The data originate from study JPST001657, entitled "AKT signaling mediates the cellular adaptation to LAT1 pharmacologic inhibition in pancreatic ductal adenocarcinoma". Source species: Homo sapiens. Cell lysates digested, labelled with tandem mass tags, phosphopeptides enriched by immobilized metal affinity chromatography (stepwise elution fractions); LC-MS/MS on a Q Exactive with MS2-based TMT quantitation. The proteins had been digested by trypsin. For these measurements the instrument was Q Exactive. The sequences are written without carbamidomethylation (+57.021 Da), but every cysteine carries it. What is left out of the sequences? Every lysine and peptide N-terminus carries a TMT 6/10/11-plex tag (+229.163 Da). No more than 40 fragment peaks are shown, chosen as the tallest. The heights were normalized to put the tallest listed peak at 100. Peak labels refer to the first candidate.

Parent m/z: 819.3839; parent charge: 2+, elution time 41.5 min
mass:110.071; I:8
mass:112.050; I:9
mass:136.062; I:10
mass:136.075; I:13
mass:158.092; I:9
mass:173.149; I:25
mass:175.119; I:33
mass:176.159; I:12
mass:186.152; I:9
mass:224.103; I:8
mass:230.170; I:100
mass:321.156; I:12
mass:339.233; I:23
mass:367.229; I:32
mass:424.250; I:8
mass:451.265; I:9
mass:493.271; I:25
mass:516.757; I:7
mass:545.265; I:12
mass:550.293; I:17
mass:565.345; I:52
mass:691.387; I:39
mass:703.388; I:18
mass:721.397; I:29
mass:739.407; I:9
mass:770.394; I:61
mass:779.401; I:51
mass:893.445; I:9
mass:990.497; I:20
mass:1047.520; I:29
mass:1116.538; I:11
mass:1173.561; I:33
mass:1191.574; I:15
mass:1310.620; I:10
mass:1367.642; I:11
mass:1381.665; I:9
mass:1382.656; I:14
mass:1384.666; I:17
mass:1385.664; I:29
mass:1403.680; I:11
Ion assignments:
175.119 y1
451.265 y3
893.445 y9
990.497 y10
1047.520 y11
367.229 b1
424.250 b2
158.092 y1-NH3
321.156 y2-NH3
1116.538 y12-H3PO4
1173.561 y13-H3PO4
493.271 b3-H3PO4
550.293 b4-H3PO4
516.757 b10-H3PO4²⁺
545.265 b11-H3PO4²⁺
339.233 a1
770.394 precursor-H3PO4²⁺
110.071 imm. H
136.075 imm. Y
230.170 cleaved tag
Suggested sequence: HGS[Phospho]GPPSSGGGLYR
Conf.: almost certain
PTMs: phosphorylation on S3
Theoretical neutral mass: 1636.7562 Da
Matched intensity: 55%
From protein: Chromobox protein homolog 8 (CBX8, Q9HC52)
Residues: 309-322
Species: Homo sapiens
Neutral mass: 1636.753 Da
Order not fixed by the main ion series: P6-G11, L12-Y13